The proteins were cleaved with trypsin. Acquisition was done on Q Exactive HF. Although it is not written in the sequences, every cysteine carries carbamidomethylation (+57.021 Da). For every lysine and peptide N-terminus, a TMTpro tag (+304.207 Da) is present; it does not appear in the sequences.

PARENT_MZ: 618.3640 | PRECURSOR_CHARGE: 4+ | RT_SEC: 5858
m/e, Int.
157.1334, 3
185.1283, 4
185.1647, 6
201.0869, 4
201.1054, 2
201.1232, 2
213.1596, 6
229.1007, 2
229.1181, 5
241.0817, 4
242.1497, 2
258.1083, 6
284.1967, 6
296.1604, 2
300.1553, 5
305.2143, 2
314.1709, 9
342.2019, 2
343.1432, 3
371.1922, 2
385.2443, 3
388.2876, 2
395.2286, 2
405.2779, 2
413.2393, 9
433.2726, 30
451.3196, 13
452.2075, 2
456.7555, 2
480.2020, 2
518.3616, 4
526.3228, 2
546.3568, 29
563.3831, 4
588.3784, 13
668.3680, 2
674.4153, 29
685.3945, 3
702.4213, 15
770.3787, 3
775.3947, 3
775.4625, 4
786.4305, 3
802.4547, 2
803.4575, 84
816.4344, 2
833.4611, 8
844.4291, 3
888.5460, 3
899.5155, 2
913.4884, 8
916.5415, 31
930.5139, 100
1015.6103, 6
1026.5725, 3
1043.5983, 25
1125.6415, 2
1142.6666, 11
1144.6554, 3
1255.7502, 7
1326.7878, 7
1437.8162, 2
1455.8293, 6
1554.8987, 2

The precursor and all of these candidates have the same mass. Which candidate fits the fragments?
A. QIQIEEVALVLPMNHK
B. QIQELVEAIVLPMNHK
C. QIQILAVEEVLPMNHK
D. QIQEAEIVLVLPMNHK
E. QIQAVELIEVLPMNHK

The answer is B, QIQELVEAIVLPMNHK.

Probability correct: 99%
Fragment matches: 930.5139 y5, 803.4575 b4, 916.5415 b5, 433.2726 b1, 674.4153 b3, 546.3568 b2, 1043.5983 y6, 702.4213 y3, 588.3784 y2, 451.3196 y1, 1142.6666 y7, 413.2393 internal-LVEA, 314.1709 internal-EAI, 833.4611 y4, 913.4884 y5-NH3, 1255.7502 y8, 1326.7878 y9, 1015.6103 b6, 258.1083 internal-QE, 1455.8293 y10, 284.1967 internal-AIV, 185.1647 internal-LV-CO, 213.1596 internal-LV, 229.1181 internal-VE, 300.1553 internal-VEA, 201.0869 internal-EA, 775.4625 a4, 185.1283 internal-AI, 518.3616 a2, 343.1432 internal-PMN, 786.4305 b4-NH3, 1144.6554 b7, 888.5460 a5, 157.1334 internal-AI-CO, 685.3945 y3-NH3, 1026.5725 y6-NH3, 242.1497 internal-IQ, 1554.8987 y11, 305.2143 cleaved tag, 201.1232 internal-VE-CO, 371.1922 internal-IQE, 1437.8162 y10-H2O, 296.1604 internal-EAI-H2O, 405.2779 a1, 229.1007 internal-PM, 816.4344 y4-NH3, 899.5155 b5-NH3, 342.2019 internal-ELV, 1125.6415 y7-NH3, 201.1054 internal-PM-CO, 480.2020 internal-PMNH